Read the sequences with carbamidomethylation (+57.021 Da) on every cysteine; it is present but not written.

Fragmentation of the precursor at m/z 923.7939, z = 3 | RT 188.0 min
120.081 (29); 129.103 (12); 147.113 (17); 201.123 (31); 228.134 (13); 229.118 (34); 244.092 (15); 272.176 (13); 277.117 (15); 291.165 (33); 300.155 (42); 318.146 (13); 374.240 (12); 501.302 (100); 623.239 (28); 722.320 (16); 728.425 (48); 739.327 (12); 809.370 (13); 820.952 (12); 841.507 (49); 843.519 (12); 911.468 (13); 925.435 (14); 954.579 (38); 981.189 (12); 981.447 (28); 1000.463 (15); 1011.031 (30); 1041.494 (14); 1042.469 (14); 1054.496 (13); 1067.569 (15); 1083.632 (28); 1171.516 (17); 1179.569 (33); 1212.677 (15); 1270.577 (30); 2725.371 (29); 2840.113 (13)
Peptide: QPNENGVSVQNENFEEIINLPIGSK
How sure: 90%
Formula: C119H189N33O43 | Monoisotopic mass: 2768.3617 Da | Bond coverage: 10 of 24 | From protein: Ensconsin (MAP7, Q14244) | Organism: Homo sapiens | Order not shown by the fragments: Q1-V7, S8-V9, Q10-F14, N19-L20, P21-I22, G23-S24
Ions assigned: 501.302 [y5+]; 841.507 [y8+]; 728.425 [y7+]; 954.579 [y9+]; 291.165 [y3+]; 120.081 [imm(F)]; 623.239 [b6-NH3+]; 1083.632 [y10+]; 147.113 [y1+]; 722.320 [b7-NH3+]; 277.117 [FE internal]; 244.092 [NE internal]; 1212.677 [y11+]; 925.435 [b9+]; 228.134 [VQ internal]; 129.103 [y1-H2O+]; 739.327 [b7+]

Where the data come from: Source species: Homo sapiens. Sample details: method: Q Exactive, LC-MS/MS. Protease used: trypsin. MS/MS fragmentation: HCD.